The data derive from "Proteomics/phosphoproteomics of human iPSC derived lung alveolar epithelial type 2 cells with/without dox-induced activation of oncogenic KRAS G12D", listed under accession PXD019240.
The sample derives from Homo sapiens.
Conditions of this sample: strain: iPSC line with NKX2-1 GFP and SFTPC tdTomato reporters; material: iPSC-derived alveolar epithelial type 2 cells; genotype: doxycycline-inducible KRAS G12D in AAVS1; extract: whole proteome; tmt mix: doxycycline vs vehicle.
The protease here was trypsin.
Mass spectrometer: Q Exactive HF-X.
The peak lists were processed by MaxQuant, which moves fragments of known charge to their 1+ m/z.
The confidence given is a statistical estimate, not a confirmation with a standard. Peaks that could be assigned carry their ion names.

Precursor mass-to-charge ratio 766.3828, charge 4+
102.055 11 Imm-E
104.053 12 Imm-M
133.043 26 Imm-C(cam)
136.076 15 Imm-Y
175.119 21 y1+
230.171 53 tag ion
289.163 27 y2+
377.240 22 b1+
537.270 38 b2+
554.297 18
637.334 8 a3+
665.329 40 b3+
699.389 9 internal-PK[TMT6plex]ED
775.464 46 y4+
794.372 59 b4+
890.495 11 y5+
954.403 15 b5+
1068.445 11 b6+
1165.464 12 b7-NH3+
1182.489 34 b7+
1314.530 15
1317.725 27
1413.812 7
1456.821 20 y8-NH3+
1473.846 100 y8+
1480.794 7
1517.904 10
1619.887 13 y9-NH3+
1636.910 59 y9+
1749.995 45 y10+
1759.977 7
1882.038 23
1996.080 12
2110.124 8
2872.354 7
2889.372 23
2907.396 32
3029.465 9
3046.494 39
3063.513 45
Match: [TMT6plex]-FC[Carbamidomethyl]QEC[Carbamidomethyl]NNMLYPK[TMT6plex]EDK[TMT6plex]ENR, probability 99%
Mass error: -0.2 ppm | Cleavages seen: 14 of 17 | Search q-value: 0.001 | Protein: DNA-directed RNA polymerase II subunit RPB9 (POLR2I, P36954) | Neutral mass: 3061.502 Da